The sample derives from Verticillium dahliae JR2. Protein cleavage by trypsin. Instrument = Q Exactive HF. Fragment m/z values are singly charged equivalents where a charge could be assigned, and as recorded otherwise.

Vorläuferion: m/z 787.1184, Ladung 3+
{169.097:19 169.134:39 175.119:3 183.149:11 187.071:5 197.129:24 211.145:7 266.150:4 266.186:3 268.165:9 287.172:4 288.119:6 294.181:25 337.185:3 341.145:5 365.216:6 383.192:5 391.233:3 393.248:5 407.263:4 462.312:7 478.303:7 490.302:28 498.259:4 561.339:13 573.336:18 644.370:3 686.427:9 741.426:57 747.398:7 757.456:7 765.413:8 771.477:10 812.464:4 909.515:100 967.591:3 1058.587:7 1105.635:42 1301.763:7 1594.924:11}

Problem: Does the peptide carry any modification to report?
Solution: No modifications to list.

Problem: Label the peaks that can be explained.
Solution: 175.119 is y1, 573.336 is y5, 287.172 is y5^2+, 644.370 is y6, 741.426 is y7, 812.464 is y8, 909.515 is y9, 1105.635 is y11, 1301.763 is y13, 1594.924 is y16, 187.071 is b2, 288.119 is b3, 498.259 is b5, 765.413 is b8, 1058.587 is b11, 747.398 is b8-H2O, 169.097 is AP internal, 169.134 is PV-CO internal, 183.149 is PL-CO internal, 197.129 is PV internal, 211.145 is PL internal, 266.150 is APP internal, 268.165 is PVA internal, 294.181 is PPV internal, 337.185 is PAPA internal, 365.216 is PVAP internal, 391.233 is PPVP internal, 393.248 is PVPV internal, 407.263 is PLPV internal, 478.303 is PLPVA internal, 490.302 is PPVPV internal, 561.339 is PVAPPV internal

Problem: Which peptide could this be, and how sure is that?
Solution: DATPLPVAPPVPVPVPAPAPTTVR (prob. 99%)

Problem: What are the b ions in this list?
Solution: b2, b3, b5, b8 and b11.